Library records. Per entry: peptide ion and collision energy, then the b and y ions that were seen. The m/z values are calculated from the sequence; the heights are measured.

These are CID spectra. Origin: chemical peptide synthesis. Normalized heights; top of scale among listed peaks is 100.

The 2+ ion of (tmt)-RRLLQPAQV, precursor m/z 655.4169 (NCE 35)
246.145 [2] y(2)
317.182 [1] y(3)
384.774 [2] b(4)^2
386.271 [4] b(1)
414.235 [13] y(4)
448.803 [18] b(5)^2
497.330 [4] b(6)^2
532.848 [24] b(7)^2
542.372 [11] b(2)
596.877 [100] b(8)^2
768.541 [5] b(4)
896.599 [6] b(5)
924.562 [8] y(8)
1064.689 [2] b(7)

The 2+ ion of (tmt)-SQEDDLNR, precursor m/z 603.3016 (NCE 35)
175.119 [3] y(1)
289.162 [3] y(2)
317.202 [3] b(1)
402.246 [80] y(3)
445.261 [5] b(2)
517.273 [57] y(4)
574.303 [13] b(3)
632.300 [10] y(5)
689.330 [65] b(4)
761.342 [3] y(6)
804.357 [100] b(5)
889.401 [4] y(7)
917.441 [13] b(6)
1031.484 [14] b(7)

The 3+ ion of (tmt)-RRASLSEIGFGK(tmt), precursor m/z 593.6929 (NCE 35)
271.690 [1] b(2)^2
290.686 [1] y(3)^2
307.208 [2] b(3)^2
350.724 [1] b(4)^2
375.739 [2] y(5)^2
376.276 [38] y(1)
386.271 [4] b(1)
407.266 [3] b(5)^2
433.297 [18] y(2)
440.260 [1] y(6)^2
450.782 [3] b(6)^2
483.777 [4] y(7)^2
515.304 [43] b(7)^2
540.319 [38] y(8)^2
542.372 [5] b(2)
571.846 [100] b(8)^2
580.366 [56] y(3)
583.835 [36] y(9)^2
613.410 [3] b(3)
619.353 [6] y(10)^2
637.387 [25] y(4)
673.891 [3] b(10)^2
697.404 [6] y(11)^2
700.442 [3] b(4)
702.401 [18] b(11)^2
750.471 [19] y(5)
813.526 [35] b(5)
966.546 [1] y(7)
1029.600 [5] b(7)
1079.630 [1] y(8)
1166.662 [1] y(9)

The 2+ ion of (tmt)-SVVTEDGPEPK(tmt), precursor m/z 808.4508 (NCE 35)
317.202 [6] b(1)
376.276 [3] y(1)
416.271 [10] b(2)
473.328 [55] y(2)
515.339 [13] b(3)
602.371 [2] y(3)
616.387 [7] b(4)
699.424 [7] y(4)
745.429 [12] b(5)
756.445 [89] y(5)
860.456 [100] b(6)
871.472 [9] y(6)
917.478 [9] b(7)
1000.515 [4] y(7)
1014.531 [1] b(8)
1101.562 [12] y(8)
1143.573 [28] b(9)
1200.631 [7] y(9)
1299.699 [2] y(10)

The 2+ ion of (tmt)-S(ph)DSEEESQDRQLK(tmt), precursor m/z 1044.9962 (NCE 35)
376.276 [22] y(1)
397.169 [4] b(1)
489.360 [7] y(2)
512.195 [15] b(2)
552.322 [1] y(7)^2
599.228 [4] b(3)
617.418 [7] y(3)
681.365 [4] y(9)^2
728.270 [8] b(4)
736.791 [2] b(10)^2
745.886 [5] y(10)^2
773.519 [100] y(4)
789.402 [62] y(11)^2
800.820 [5] b(11)^2
846.916 [17] y(12)^2
857.313 [40] b(5)
888.546 [26] y(5)
986.355 [23] b(6)
1016.605 [30] y(6)
1073.387 [2] b(7)
1103.637 [32] y(7)
1201.446 [3] b(8)
1232.680 [14] y(8)
1316.473 [41] b(9)
1361.722 [12] y(9)
1472.574 [3] b(10)
1490.765 [3] y(10)
1577.797 [38] y(11)
1692.824 [6] y(12)
1713.717 [6] b(12)

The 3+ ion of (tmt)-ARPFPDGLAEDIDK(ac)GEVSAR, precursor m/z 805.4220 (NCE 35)
301.207 [1] b(1)
333.188 [4] y(3)
351.218 [2] b(4)^2
394.717 [1] y(7)^2
399.745 [3] b(5)^2
432.257 [10] y(4)
452.230 [2] y(8)^2
457.308 [93] b(2)
485.769 [8] b(7)^2
508.772 [1] y(9)^2
542.311 [13] b(8)^2
561.299 [4] y(5)
577.830 [16] b(9)^2
618.321 [21] y(6)
630.807 [1] y(11)^2
642.351 [25] b(10)^2
666.326 [1] y(12)^2
699.864 [100] b(11)^2
701.430 [17] b(4)
722.868 [2] y(13)^2
751.378 [2] y(14)^2
756.406 [16] b(12)^2
788.426 [42] y(7)
798.482 [2] b(5)
813.920 [23] b(13)^2
857.418 [2] y(16)^2
898.973 [20] b(14)^2
903.453 [21] y(8)
913.509 [10] b(6)
927.483 [6] b(15)^2
930.952 [1] y(17)^2
970.531 [3] b(7)
979.479 [2] y(18)^2
992.005 [21] b(16)^2
1016.537 [26] y(9)
1041.539 [8] b(17)^2
1057.529 [1] y(19)^2
1083.615 [5] b(8)
1085.055 [5] b(18)^2
1120.573 [5] b(19)^2
1131.564 [16] y(10)
1154.652 [3] b(9)
1260.607 [6] y(11)
1283.695 [2] b(10)
1331.644 [3] y(12)
1398.721 [2] b(11)
1501.749 [17] y(14)
1626.833 [1] b(13)

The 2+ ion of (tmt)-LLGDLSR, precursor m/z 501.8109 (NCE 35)
175.119 [8] y(1)
245.635 [2] y(4)^2
262.151 [2] y(2)
343.254 [9] b(1)
375.235 [92] y(3)
456.338 [7] b(2)
547.283 [5] y(5)
628.387 [100] b(4)
660.367 [10] y(6)
741.471 [11] b(5)
828.503 [11] b(6)

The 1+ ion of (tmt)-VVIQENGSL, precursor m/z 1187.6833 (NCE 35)
329.239 [2] b(1)
428.307 [54] b(2)
541.391 [70] b(3)
647.299 [2] y(6)
669.450 [82] b(4)
760.384 [3] y(7)
798.492 [98] b(5)
859.452 [4] y(8)
912.535 [78] b(6)
969.557 [55] b(7)
1056.589 [100] b(8)

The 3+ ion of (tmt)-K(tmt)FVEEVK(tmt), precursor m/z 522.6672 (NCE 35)
188.642 [4] y(1)^2
294.218 [28] b(1)^2
302.697 [2] y(3)^2
367.752 [77] b(2)^2
376.276 [51] y(1)
417.286 [66] b(3)^2
475.344 [54] y(2)
481.807 [100] b(4)^2
490.287 [12] y(6)^2
546.329 [73] b(5)^2
587.428 [12] b(1)
595.863 [43] b(6)^2
604.387 [67] y(3)
733.429 [66] y(4)
734.497 [27] b(2)
832.498 [18] y(5)
833.565 [12] b(3)
962.608 [7] b(4)
979.566 [19] y(6)
1091.650 [9] b(5)
1190.719 [6] b(6)

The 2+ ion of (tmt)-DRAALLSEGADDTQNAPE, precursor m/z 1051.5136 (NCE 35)
345.197 [8] b(1)
501.298 [2] b(2)
571.822 [2] b(9)^2
572.335 [1] b(3)
643.372 [5] b(4)
659.299 [4] y(6)
664.854 [13] b(11)^2
722.367 [19] b(12)^2
756.457 [9] b(5)
772.891 [3] b(13)^2
774.326 [3] y(7)
836.921 [11] b(14)^2
869.541 [15] b(6)
879.419 [20] y(17)^2
889.353 [2] y(8)
893.942 [71] b(15)^2
929.461 [100] b(16)^2
956.573 [5] b(7)
960.391 [4] y(9)
977.987 [34] b(17)^2
1017.412 [2] y(10)
1085.615 [12] b(8)
1142.637 [3] b(9)
1146.455 [2] y(11)
1213.674 [3] b(10)
1233.487 [2] y(12)
1328.701 [18] b(11)
1346.571 [1] y(13)
1443.728 [21] b(12)
1459.655 [1] y(14)
1544.775 [1] b(13)
1672.834 [2] b(14)
1757.830 [7] y(17)
1786.877 [2] b(15)
1857.914 [8] b(16)

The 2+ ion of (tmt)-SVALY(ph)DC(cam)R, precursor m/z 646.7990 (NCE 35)
317.202 [9] b(1)
335.150 [90] y(2)
416.271 [15] b(2)
450.177 [1] y(3)
487.308 [11] b(3)
488.702 [2] y(7)^2
600.392 [9] b(4)
693.206 [3] y(4)
806.290 [4] y(5)
843.422 [5] b(5)
877.327 [17] y(6)
958.448 [100] b(6)
976.396 [4] y(7)
1118.479 [4] b(7)

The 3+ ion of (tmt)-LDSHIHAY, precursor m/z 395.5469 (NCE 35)
182.081 [24] y(1)
253.118 [17] y(2)
320.664 [5] y(5)^2
341.690 [17] b(4)^2
343.254 [4] b(1)
364.180 [100] y(6)^2
458.281 [76] b(2)
466.761 [73] b(6)^2
502.280 [54] b(7)^2
503.261 [16] y(4)
545.313 [4] b(3)
682.372 [3] b(4)
795.456 [9] b(5)

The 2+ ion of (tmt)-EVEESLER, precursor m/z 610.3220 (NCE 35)
175.119 [15] y(1)
252.642 [4] y(4)^2
304.162 [3] y(2)
317.164 [2] y(5)^2
359.213 [26] b(1)
417.246 [4] y(3)
431.219 [11] y(7)^2
458.281 [27] b(2)
504.278 [100] y(4)
587.324 [64] b(3)
633.320 [43] y(5)
716.366 [74] b(4)
762.363 [19] y(6)
803.398 [33] b(5)
861.431 [40] y(7)
916.482 [33] b(6)
1045.525 [80] b(7)

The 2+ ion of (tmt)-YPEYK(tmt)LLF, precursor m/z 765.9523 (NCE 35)
392.254 [1] y(3)
393.234 [36] b(1)
456.791 [8] y(5)^2
521.313 [2] y(6)^2
570.329 [15] b(5)^2
619.329 [25] b(3)
626.871 [51] b(6)^2
683.413 [100] b(7)^2
749.512 [29] y(4)
782.392 [2] b(4)
912.576 [11] y(5)
1041.618 [3] y(6)
1138.671 [70] y(7)
1139.650 [49] b(5)